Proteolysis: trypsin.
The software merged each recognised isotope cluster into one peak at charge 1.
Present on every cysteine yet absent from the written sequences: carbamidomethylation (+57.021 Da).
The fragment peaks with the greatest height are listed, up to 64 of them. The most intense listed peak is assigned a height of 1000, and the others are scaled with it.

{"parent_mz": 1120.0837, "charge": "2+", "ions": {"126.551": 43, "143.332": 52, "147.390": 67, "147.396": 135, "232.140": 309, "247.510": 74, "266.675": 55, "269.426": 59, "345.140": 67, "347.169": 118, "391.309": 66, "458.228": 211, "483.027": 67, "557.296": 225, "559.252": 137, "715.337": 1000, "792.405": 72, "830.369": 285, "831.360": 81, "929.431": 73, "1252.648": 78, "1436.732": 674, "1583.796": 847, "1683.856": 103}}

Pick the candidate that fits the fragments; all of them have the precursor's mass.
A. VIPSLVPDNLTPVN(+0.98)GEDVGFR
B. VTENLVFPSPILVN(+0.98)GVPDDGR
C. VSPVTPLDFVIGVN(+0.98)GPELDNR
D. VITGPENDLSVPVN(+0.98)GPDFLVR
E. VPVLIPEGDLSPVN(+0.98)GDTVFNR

B

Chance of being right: 99%
Fragment matches: y2 (232.14), y3 (347.17), y5 (559.25), y7 (715.34), y8 (830.37), y9 (929.43), y12 (1252.65), y14 (1436.73), y15 (1583.80), y15^2+ (792.41), b5 (557.30), TEN internal (345.14), TENL internal (458.23)